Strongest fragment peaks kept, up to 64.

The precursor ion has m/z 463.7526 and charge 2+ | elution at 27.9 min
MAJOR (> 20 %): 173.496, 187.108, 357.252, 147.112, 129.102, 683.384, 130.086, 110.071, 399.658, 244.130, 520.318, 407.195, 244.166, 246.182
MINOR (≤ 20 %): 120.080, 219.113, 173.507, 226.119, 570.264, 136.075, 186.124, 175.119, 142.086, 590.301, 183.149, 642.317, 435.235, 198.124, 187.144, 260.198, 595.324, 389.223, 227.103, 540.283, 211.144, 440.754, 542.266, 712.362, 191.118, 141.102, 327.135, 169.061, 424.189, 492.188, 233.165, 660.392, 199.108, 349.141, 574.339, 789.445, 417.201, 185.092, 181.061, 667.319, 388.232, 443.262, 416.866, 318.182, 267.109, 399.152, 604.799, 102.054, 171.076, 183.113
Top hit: GK(cm)YYPLK, fair
Neutral mass: 925.491 Da
Explained peaks: 357.252 = y3; 147.112 = y1; 129.102 = y1-H2O; 683.384 = y5; 130.086 = y1-NH3; 244.130 = b2; 520.318 = y4; 407.195 = b3; 226.119 = b2-H2O; 570.264 = b4; 136.075 = imm(Y); 435.235 = y6²⁺; 260.198 = y2; 227.103 = b2-NH3; 542.266 = a4; 424.189 = int. YYP; 667.319 = b5

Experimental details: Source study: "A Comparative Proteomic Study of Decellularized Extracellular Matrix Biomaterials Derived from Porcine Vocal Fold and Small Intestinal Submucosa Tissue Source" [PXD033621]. Biological source: Sus scrofa. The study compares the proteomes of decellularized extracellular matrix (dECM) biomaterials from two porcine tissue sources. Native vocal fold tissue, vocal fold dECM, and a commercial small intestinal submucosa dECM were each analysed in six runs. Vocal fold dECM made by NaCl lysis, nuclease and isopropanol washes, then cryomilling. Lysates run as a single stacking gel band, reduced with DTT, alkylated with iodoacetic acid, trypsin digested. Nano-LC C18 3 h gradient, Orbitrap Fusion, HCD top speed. Sample details: material: vocal fold; treatment: native (not decellularized). The protease here was trypsin. The measurements were made on Orbitrap Fusion.